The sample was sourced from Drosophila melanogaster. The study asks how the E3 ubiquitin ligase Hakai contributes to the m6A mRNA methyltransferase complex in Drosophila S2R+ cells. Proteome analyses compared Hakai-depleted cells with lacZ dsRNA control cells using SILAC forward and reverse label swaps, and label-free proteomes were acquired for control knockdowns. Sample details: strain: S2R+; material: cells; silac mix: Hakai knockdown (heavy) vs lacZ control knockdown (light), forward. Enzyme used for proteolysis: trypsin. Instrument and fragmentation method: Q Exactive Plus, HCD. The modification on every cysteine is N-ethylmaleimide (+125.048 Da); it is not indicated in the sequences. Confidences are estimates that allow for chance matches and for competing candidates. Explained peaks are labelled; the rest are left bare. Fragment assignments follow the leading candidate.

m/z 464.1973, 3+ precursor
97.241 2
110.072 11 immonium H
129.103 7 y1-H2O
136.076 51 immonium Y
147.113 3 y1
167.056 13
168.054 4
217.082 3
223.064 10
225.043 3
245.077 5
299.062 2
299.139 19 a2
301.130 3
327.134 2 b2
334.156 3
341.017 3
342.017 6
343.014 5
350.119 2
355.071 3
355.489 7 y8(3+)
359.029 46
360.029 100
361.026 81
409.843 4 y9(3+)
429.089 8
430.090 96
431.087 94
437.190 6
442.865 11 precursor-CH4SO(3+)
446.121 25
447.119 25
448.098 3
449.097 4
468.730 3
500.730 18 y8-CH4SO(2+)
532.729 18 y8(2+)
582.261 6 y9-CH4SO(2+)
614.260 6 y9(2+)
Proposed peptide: YYHNEM(+15.99)DKM(+15.99)K
ID confidence: probable
Modified residues: oxidation on M6 and oxidation on M9
Elemental formula: C59H87N15O20S2
Theoretical neutral mass: 1389.5693 Da
Precursor mass error: +0.5 ppm
Cleavages seen: 3 of 9
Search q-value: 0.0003